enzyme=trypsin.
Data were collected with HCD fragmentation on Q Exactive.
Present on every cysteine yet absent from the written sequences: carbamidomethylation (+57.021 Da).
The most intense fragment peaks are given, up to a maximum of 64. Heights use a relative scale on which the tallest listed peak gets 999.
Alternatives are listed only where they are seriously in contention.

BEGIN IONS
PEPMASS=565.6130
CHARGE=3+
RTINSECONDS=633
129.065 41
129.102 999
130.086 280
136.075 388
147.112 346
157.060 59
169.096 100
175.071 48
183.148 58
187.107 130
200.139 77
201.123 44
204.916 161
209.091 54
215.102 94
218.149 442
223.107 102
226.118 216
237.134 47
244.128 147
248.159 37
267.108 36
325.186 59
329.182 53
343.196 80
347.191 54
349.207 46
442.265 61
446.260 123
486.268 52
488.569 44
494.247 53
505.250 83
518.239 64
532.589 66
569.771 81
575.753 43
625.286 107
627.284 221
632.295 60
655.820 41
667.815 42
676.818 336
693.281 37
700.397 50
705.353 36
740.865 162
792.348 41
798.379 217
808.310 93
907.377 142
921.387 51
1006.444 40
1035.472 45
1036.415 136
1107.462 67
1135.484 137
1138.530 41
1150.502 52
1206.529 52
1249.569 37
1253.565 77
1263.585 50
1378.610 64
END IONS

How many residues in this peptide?
14 residues in total.

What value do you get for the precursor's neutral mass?
Evaluating 3 × (m/z − 1.00728) gives 1693.817 Da.

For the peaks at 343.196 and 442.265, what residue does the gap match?
A residue mass of 99.068, that of valine (V), matches the observed gap of 99.069.

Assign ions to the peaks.
147.112 y1; 218.149 y2; 347.191 y3; 446.260 y4; 505.250 y8++; 1138.530 y9; 569.771 y9++; 1253.565 y10; 627.284 y10++; 676.818 y11++; 740.865 y12++; 494.247 y12+++; 798.379 y13++; 532.589 y13+++; 215.102 b2; 343.196 b3; 442.265 b4; 1249.569 b10; 625.286 b10++; 129.102 y1-H2O; 130.086 y1-NH3; 200.139 y2-H2O; 201.123 y2-NH3; 329.182 y3-H2O; 667.815 y11-H2O++; 325.186 b3-H2O; 187.107 a2; 244.128 internal DK; 136.075 imm(Y)

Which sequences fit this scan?
VDKVDEERYDVEAK, probability 0.99